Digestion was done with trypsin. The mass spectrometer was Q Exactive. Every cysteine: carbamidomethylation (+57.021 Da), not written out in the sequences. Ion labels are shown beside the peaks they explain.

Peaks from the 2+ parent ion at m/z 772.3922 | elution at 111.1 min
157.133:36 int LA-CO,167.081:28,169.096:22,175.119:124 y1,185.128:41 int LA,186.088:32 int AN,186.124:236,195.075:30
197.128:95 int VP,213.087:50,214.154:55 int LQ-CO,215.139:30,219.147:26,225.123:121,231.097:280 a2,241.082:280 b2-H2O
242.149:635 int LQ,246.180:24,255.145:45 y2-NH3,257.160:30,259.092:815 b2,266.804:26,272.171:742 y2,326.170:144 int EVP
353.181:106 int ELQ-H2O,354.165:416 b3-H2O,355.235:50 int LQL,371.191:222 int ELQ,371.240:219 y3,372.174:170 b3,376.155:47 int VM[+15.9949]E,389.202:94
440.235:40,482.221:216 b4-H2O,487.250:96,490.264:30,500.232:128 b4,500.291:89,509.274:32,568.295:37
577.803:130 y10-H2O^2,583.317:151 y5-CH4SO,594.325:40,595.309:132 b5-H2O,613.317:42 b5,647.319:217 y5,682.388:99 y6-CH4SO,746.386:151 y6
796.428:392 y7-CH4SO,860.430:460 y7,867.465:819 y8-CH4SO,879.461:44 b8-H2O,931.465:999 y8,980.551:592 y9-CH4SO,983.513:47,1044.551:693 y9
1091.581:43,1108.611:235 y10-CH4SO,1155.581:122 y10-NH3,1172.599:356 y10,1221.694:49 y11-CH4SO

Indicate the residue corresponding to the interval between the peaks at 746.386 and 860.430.
The gap is 114.044, which matches asparagine (N), residue mass 114.043.

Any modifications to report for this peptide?
Yes. Reportable: oxidation on M9.

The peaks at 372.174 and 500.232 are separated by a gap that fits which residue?
The gap equals 128.058 and corresponds to glutamine (Q), which has a residue mass of 128.059.

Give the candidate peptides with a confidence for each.
EELQLANVM[+15.9949]EVPR 99%